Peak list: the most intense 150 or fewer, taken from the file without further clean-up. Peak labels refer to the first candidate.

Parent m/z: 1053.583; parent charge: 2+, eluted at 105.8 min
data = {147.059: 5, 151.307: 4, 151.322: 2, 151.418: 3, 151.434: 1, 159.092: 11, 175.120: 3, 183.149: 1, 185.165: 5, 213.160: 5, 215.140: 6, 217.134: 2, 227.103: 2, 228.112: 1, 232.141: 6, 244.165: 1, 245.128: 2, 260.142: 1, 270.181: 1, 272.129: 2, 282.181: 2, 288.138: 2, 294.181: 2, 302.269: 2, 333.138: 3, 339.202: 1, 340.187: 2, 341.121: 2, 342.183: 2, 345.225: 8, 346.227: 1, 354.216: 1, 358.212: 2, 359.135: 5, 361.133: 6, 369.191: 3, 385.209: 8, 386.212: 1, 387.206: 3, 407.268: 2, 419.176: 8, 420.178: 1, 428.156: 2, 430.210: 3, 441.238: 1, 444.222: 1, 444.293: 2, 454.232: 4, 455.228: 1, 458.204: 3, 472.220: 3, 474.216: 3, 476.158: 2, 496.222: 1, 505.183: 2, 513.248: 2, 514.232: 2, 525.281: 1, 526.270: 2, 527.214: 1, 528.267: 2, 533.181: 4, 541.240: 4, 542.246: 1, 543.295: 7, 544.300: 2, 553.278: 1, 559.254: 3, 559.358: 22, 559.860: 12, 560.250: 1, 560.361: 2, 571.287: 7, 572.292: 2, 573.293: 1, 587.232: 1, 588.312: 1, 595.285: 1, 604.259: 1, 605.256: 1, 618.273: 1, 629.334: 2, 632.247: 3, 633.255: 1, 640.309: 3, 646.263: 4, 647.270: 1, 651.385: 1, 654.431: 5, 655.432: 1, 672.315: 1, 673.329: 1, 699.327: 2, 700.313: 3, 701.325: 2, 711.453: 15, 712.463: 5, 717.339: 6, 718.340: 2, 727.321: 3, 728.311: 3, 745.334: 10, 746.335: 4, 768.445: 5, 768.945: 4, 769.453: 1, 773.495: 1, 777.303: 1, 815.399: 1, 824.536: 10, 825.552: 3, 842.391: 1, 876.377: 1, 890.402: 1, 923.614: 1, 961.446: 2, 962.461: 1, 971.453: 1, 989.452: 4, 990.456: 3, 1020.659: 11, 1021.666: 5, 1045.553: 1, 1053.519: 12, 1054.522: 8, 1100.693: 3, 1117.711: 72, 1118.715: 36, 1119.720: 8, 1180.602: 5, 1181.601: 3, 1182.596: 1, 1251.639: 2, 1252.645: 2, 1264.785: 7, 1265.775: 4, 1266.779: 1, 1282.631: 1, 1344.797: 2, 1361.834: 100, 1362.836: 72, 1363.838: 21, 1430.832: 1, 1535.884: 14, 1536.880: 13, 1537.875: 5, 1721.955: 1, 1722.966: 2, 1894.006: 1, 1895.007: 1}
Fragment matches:
y1: 175.12
y2: 232.14
y3: 345.23
y4: 444.29
y6: 654.43
y7: 711.45
y8: 824.54
y9: 923.61
y10: 1020.66
y11: 1117.71
y11^2: 559.36
y12: 1264.79
y13: 1361.83
y14: 1535.88
y14^2: 768.45
y15: 1721.96
y17: 1894.01
b2: 213.16
b3: 270.18
b4: 385.21
b5: 571.29
b6: 745.33
b7: 842.39
b8: 989.45
b11: 1282.63
y11-NH3: 1100.69
y13-NH3: 1344.80
b5-H2O: 553.28
b6-H2O: 727.32
b8-H2O: 971.45
a2: 185.17
a5: 543.30
a6: 717.34
internal-PF-CO: 217.13
internal-PF: 245.13
internal-PPV: 294.18
internal-WC[+71.0371]-CO: 333.14
internal-PFP: 342.18
internal-GDW: 359.14
internal-WC[+71.0371]: 361.13
internal-PPVL: 407.27
internal-C[+71.0371]PF: 419.18
internal-VGDW: 458.20
internal-DWC[+71.0371]: 476.16
internal-GDWC[+71.0371]: 533.18
internal-WC[+71.0371]PF: 605.26
internal-PFPPVL: 651.39
imm W: 159.09
y3 iso1: 346.23
b4 iso1: 386.21
internal-C[+71.0371]PF iso1: 420.18
a5 iso1: 544.30
y11^2 iso1: 559.86
y11^2 iso2: 560.36
b5 iso1: 572.29
b5 iso2: 573.29
y6 iso1: 655.43
y7 iso1: 712.46
a6 iso1: 718.34
b6 iso1: 746.34
y14^2 iso1: 768.95
y14^2 iso2: 769.45
b8 iso1: 990.46
y10 iso1: 1021.67
y11 iso1: 1118.72
y11 iso2: 1119.72
y13 iso1: 1362.84
y13 iso2: 1363.84
y14 iso1: 1536.88
y14 iso2: 1537.88
y15 iso1: 1722.97
y17 iso1: 1895.01
Best match: LVGDWC[+71.0371]PFPPVLGPLVLGR
Probability: 0.90
Could also be: nothing close
Monoisotopic mass: 2105.1496 Da; Bonds covered: 16 of 18; Measured neutral mass: 2105.151 Da; Residues whose order the peaks leave open: L1-V2, P14-L15

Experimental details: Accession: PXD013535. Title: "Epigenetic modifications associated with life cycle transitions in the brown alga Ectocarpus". The sample was prepared from Ectocarpus siliculosus. The sample: strain: Ec32; material: histones from isolated nuclei; extract: acid-extracted histones, SDS-PAGE gel band, protease digest. Digestion: trypsin. Spectra were acquired by HCD fragmentation; the instrument was Q Exactive HF-X.